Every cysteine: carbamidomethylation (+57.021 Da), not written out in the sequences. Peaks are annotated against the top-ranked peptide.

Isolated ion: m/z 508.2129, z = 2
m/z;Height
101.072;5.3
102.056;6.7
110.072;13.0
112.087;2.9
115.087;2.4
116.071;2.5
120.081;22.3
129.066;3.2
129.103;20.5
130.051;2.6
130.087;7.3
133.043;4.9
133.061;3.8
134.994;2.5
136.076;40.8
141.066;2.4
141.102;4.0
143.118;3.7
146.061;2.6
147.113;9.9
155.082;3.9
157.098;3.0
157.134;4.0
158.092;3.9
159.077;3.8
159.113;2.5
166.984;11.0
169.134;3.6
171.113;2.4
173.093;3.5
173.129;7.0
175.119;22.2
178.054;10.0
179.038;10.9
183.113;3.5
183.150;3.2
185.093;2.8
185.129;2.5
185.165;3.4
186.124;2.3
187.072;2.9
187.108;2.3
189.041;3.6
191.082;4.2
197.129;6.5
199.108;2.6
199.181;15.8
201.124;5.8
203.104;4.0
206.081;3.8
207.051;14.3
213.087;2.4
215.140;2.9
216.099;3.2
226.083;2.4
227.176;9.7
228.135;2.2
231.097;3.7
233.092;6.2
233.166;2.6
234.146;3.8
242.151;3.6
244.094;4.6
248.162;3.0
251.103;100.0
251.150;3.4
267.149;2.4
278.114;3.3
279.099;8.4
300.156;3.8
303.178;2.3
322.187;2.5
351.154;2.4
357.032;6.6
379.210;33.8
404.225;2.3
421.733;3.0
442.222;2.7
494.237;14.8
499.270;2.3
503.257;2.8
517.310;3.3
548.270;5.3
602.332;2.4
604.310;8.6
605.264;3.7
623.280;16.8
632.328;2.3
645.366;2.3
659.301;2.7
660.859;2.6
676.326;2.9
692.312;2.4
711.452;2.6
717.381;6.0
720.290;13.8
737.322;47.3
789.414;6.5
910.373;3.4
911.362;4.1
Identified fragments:
- y1+ +R, 175.12
- y2+ +F, 322.19
- y3+ +G, 379.21
- y4+ +D, 494.24
- y5+ +E, 623.28
- y6+ +N, 737.32
- b2+ +DY, 279.10
- y1-NH3+, 158.09
- y5-H2O+, 605.26
- y6-NH3+, 720.29
- a2+, 251.10
- NE-CO internal, 216.10
- NE-H2O internal, 226.08
- NE internal, 244.09
- YN internal, 278.11
- immonium E, 102.06
- immonium R-NH3, 112.09
- immonium F, 120.08
- immonium Y, 136.08
Proposed sequence: DYNEDGFR
Confidence in the match: firm
Monoisotopic mass: 1014.4043 Da | Intensity explained: 49% | Cleavages seen: 6 of 7 | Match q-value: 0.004 | Measured neutral mass: 1014.411 Da

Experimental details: For digestion, trypsin was used. Note that the data were acquired on Q Exactive with HCD fragmentation.